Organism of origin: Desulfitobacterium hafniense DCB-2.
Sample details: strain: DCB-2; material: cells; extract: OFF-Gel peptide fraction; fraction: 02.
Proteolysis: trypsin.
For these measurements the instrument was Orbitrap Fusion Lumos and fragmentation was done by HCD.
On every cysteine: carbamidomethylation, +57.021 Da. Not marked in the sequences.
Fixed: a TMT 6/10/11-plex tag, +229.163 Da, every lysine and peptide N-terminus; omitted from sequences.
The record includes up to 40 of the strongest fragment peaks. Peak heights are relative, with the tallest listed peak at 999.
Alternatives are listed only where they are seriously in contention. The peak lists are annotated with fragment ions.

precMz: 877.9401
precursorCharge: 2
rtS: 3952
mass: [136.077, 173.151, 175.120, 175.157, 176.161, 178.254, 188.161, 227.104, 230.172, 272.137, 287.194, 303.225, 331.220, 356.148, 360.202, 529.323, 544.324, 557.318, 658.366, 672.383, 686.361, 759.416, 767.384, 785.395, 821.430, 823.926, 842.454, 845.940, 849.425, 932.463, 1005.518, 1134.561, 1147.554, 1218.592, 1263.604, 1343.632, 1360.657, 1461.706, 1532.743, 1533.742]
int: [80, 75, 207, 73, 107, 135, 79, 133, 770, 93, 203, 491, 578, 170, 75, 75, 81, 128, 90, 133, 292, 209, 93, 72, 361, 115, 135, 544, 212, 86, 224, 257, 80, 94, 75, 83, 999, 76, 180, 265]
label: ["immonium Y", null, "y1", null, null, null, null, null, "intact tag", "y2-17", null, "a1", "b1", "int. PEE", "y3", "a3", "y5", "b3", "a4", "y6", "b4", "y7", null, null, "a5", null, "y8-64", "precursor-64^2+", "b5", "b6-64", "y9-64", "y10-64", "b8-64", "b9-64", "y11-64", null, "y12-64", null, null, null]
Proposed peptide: TPEEYM[Oxidation]SQALANR (99%)
Molecular formula: C71[13C]4H120N19[15N]O26S
Mass error: +8.5 ppm
Share of listed intensity explained: 79%
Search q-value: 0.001
From protein: Outer membrane efflux protein (Dhaf_4480, B8FWI3)
Location: 218-230
Species: Desulfitobacterium hafniense
Precursor neutral mass: 1753.866 Da
Order taken from the database: P2-E3, A9-L10, A11-N12